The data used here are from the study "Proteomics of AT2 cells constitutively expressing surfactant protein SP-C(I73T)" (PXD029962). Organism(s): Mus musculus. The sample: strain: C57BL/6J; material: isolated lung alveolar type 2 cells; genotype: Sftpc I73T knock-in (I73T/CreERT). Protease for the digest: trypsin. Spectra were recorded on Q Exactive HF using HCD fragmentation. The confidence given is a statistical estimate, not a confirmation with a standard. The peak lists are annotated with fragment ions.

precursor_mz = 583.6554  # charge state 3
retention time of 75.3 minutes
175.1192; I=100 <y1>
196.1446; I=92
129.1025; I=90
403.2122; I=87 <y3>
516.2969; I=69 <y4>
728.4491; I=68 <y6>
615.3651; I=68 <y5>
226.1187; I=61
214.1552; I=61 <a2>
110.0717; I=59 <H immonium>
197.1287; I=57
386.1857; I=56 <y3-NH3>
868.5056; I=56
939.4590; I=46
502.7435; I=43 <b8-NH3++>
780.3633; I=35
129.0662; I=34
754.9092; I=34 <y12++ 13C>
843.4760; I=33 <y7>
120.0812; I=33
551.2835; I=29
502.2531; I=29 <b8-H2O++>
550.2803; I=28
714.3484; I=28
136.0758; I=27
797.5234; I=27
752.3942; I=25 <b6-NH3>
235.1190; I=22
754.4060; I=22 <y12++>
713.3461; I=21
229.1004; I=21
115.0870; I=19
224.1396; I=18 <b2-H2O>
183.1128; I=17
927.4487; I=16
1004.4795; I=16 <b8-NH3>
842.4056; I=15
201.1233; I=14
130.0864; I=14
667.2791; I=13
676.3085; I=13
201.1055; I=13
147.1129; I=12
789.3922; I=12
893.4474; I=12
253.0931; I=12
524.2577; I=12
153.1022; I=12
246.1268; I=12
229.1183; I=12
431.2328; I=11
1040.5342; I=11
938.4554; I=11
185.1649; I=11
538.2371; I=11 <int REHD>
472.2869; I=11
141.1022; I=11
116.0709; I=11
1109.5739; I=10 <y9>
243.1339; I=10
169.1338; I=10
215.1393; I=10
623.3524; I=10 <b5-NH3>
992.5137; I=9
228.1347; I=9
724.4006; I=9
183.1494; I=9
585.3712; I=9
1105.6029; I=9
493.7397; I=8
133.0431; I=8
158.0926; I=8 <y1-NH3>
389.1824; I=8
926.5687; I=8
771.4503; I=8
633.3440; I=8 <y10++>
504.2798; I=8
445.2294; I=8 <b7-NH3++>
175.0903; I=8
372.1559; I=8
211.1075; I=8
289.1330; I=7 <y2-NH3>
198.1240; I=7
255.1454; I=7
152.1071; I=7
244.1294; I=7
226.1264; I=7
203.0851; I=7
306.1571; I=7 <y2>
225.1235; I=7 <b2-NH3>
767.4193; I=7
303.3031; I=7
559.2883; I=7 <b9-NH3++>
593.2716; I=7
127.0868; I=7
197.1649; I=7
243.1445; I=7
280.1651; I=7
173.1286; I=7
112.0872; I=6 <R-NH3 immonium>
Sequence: QILEREHDLVLPMR
Certainty: very strong, 99%
Runners-up: none
Modified residues: none
Calculated mass: 1747.9403 Da
Precursor error: +2.3 ppm
Matched intensity: 41%
Backbone bonds with an ion: 10 of 13
Protein match: Fatty acid synthase (Fasn, P19096)
Protein's organism: Mus musculus
Neutral mass: 1747.944 Da
Stretches of unproven order: Q1-I2, L3-E4, E6-H7